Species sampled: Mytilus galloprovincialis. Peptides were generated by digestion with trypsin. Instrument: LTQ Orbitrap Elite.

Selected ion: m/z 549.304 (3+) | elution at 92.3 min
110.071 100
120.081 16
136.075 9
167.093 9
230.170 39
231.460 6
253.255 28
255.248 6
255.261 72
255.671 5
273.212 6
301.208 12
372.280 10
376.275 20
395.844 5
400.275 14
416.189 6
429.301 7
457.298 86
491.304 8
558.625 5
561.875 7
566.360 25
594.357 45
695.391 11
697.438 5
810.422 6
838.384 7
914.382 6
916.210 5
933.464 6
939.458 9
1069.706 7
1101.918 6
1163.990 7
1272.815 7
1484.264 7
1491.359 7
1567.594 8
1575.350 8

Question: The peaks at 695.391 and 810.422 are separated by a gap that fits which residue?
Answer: gap=115.031; residue=aspartate (D); residue mass=115.027

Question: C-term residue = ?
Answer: Lysine (K).

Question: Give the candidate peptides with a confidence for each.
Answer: (tmt)-AVGHLEDFGDK(tmt)
Est. probability: 99%

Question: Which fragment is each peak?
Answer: 110.071 [immonium H], 457.298 [b3], 594.357 [b4], 230.170 [whole tag], 566.360 [a4], 376.275 [y1], 120.081 [immonium F], 400.275 [b2], 301.208 [b1], 695.391 [y4], 372.280 [a2], 939.458 [y6], 491.304 [y2], 429.301 [a3], 273.212 [a1], 810.422 [y5]

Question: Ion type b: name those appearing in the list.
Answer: b1, b2, b3 and b4.

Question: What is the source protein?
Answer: Uncharacterized protein (MGAL_10B053530, A0A8B6F1E0), residues 72 to 82.

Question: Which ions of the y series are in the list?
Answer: y1, y2, y4, y5 and y6.

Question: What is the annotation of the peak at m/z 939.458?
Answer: What appears at m/z 939.458 is y6, namely the last 6 residues (EDFGDK), charge 1+.